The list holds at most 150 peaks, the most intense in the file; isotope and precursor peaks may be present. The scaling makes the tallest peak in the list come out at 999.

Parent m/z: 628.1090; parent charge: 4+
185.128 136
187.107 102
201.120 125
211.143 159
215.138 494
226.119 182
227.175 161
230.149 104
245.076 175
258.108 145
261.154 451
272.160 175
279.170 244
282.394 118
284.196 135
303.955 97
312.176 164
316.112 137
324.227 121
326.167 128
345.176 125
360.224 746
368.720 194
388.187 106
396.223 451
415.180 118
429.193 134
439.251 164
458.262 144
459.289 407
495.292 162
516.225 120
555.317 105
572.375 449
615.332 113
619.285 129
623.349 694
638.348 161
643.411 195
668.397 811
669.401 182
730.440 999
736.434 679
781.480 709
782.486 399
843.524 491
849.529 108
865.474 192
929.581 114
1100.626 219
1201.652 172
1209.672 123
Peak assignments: 261.154 is y2 +NK | 360.224 is y3 +V | 459.289 is y4 +V | 572.375 is y5 +L | 643.411 is y6 +A | 730.440 is y7 +S | 843.524 is y8 +L | 1100.626 is y11 +GEA | 230.149 is b2 +TK | 345.176 is b3 +D | 555.317 is b5 +PL | 668.397 is b6 +L | 781.480 is b7 +I | 1209.672 is b11 | 185.128 is internal-IA | 211.143 is internal-PL | 227.175 is internal-LL | 245.076 is internal-ED | 258.108 is internal-GEA | 272.160 is internal-ALS | 284.196 is internal-ALV | 316.112 is internal-AED | 324.227 is internal-PLL | 326.167 is internal-DPL | 415.180 is internal-AEDV | 429.193 is internal-IAED | 439.251 is internal-DPLL | 669.401 is b6 isotope | 782.486 is b7 isotope
Peptide: TKDPLLIIAEDVTGEALSALVVNK (very high, 99%)
Modified residues: none
Chemical formula: C112H193N27O37
Monoisotopic mass: 2508.4051 Da
Precursor mass error: +0.7 ppm
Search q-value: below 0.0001
Protein: 60 kDa chaperonin (PTTT1_LOCUS29181, A0A8J9X3L6)
Position in protein: 106-129
Residues whose order the peaks leave open: T1-K2, P4-L5, I8-D11, V12-T13, G14-A16, N23-K24

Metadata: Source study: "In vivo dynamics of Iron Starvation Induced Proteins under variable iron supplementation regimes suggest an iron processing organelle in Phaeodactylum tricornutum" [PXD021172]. The sample was obtained from Phaeodactylum tricornutum. Conditions of this sample: material: cells. Protease used: trypsin. The instrument was Q Exactive Plus.